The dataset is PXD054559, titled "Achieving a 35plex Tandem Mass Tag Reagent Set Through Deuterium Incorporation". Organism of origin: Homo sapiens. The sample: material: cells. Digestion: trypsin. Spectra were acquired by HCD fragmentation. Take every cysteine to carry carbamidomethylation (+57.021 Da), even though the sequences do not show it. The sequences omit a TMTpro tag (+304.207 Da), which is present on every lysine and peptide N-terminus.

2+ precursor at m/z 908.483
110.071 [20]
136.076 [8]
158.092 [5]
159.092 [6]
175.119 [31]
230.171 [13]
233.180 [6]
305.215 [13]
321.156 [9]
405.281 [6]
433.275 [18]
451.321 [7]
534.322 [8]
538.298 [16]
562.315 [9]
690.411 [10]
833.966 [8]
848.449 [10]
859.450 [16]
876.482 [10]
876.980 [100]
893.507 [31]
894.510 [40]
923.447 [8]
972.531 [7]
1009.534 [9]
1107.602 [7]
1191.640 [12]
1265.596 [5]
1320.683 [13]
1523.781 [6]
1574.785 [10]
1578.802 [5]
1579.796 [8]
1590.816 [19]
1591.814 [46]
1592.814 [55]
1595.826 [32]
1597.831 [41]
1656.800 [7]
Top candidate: QEM(+15.99)VDIIETVYR
Confidence in the match: 99%
Modifications: oxidation on M3 | Monoisotopic mass: 1814.9409 Da | Backbone bonds with an ion: 6 of 11 | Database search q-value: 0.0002 | Measured neutral mass: 1814.951 Da | Residues whose order the peaks leave open: V4-D5, I6-E8, T9-Y11
Annotation: 136.076 imm Y | 158.092 y1-17 | 175.119 y1 | 305.215 cleaved tag | 321.156 y2-17 | 405.281 a1 | 433.275 b1 | 534.322 a2 | 538.298 y4 | 562.315 b2 | 859.450 b5-64 | 876.482 y7-17 | 893.507 y7 | 923.447 b5 | 972.531 b6-64 | 1107.602 y9